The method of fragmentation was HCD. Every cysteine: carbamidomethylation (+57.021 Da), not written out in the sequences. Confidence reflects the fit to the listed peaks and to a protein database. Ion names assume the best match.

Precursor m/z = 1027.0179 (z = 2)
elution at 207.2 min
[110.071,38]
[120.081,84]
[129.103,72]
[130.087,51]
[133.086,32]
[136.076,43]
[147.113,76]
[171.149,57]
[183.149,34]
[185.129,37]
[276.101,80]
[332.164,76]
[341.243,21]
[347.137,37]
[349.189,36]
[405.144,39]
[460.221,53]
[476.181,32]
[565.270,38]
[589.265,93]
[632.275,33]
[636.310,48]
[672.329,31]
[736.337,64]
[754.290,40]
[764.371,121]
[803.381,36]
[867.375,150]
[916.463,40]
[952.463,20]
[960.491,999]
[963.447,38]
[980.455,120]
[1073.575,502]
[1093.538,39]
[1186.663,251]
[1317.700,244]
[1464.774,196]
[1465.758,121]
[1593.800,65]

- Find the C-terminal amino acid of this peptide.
  Glutamate, i.e. E.

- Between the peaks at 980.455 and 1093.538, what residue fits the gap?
  Gap of 113.083 observed, consistent with residue mass 113.084 for leucine or isoleucine (L/I).

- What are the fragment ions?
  [(960.491, "y9"), (1073.575, "y10"), (1186.663, "y11"), (1317.700, "y12"), (1464.774, "y13"), (867.375, "b7"), (764.371, "y7"), (980.455, "b8"), (589.265, "b5"), (120.081, "imm. F"), (276.101, "int. M(ox)Q"), (332.164, "b3"), (1593.800, "y14"), (736.337, "b6"), (460.221, "b4"), (636.310, "y5"), (916.463, "b8-CH4SO"), (405.144, "int. M(ox)QE"), (1093.538, "b9"), (565.270, "y4"), (963.447, "b8-NH3"), (185.129, "b2"), (347.137, "int. AM(ox)Q"), (803.381, "b7-CH4SO"), (476.181, "int. AM(ox)QE"), (952.463, "a8")]

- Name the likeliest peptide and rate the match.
  LAM(ox)QEFMILPVGAANFRE - confident, 99%

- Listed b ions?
  b2, b3, b4, b5, b6, b7, b8 and b9.

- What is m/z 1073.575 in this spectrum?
  m/z 1073.575 is y10: the last 10 residues (LPVGAANFRE), charge 1+.

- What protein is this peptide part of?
  Alpha-enolase (ENO1, P06733), residues 163 to 180.

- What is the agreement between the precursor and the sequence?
  Calculated m/z 1027.0159 implies an error of +1.9 ppm.